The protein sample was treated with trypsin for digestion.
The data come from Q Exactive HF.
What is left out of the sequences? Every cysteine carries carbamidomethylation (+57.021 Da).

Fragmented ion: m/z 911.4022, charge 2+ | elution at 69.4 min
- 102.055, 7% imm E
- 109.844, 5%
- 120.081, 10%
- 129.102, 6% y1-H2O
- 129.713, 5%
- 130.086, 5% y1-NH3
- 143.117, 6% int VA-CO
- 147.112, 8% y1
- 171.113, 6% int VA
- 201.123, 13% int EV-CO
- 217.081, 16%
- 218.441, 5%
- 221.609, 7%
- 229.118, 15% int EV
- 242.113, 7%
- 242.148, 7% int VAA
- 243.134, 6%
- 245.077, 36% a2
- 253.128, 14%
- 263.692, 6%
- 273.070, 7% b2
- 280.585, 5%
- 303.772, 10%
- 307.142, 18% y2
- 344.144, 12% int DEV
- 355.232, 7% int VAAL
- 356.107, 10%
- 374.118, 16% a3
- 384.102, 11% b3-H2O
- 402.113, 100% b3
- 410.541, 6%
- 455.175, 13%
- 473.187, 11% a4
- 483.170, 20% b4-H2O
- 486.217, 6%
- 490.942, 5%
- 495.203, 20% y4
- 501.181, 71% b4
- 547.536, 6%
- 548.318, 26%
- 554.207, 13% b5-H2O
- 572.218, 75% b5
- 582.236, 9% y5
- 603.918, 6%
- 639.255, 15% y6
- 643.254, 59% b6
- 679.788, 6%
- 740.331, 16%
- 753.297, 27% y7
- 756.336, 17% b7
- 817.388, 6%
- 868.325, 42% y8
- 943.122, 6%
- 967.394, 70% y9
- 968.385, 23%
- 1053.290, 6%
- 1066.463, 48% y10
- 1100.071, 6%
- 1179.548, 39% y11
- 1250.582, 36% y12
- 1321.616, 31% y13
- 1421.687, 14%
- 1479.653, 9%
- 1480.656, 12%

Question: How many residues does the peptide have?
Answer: 17 residues.

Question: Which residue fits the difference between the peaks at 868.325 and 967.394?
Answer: For a gap of 99.069, the match is valine (V), with residue mass 99.068.

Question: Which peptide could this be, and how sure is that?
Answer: (+42.01)-DDEVAALVVDNGSGMCK
Estimated probability: 99%